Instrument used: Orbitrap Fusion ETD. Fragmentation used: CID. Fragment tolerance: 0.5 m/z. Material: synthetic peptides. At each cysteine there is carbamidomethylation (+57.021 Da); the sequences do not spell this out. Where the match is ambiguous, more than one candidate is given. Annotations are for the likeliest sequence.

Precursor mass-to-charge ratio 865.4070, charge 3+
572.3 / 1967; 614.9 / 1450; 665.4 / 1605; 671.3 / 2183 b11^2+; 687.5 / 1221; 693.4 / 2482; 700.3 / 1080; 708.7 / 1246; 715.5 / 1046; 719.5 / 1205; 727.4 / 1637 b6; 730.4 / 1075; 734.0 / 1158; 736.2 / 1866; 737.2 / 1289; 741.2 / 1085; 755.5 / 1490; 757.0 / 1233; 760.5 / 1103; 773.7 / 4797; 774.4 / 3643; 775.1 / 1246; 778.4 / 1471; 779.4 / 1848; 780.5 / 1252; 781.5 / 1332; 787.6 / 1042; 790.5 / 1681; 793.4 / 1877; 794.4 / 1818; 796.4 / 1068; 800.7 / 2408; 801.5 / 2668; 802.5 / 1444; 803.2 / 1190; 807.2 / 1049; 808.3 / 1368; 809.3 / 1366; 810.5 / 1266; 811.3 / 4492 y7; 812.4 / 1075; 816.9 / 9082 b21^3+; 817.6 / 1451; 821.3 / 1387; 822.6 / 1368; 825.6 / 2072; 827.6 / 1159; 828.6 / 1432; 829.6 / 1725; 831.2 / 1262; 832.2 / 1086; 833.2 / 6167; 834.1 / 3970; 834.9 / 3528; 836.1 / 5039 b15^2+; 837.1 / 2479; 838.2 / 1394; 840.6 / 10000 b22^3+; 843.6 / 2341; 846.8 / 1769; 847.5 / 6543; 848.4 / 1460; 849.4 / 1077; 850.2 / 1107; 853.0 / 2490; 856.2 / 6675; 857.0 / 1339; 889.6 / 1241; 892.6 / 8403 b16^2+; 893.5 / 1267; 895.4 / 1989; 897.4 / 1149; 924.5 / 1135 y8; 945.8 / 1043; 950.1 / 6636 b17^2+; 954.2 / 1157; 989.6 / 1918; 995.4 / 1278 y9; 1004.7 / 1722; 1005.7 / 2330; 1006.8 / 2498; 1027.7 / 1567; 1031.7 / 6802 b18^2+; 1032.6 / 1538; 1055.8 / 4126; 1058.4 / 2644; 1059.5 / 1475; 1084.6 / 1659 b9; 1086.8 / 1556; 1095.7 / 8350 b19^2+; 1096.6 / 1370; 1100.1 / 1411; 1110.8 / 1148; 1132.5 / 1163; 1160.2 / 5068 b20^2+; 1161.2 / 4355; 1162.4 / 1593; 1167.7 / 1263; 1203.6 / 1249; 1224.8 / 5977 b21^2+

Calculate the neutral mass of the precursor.
2593.199 Da, obtained as 3 × (m/z − 1.00728).

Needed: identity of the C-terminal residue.
G, that is, glycine.

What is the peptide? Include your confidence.
LHIDM[Oxidation]TPFLKESGNALDYQEEAG
Assignment confidence: very strong

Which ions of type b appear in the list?
b6, b9, b11, b15, b16, b17, b18, b19, b20, b21 and b22.

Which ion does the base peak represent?
The peak at m/z 840.6 is the ion b22^3+, which here means the first 22 residues (LHIDMTPFLKESGNALDYQEEA), charge 3+.

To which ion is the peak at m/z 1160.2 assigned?
The ion b20^2+ accounts for m/z 1160.2: the first 20 residues (LHIDMTPFLKESGNALDYQE), charge 2+.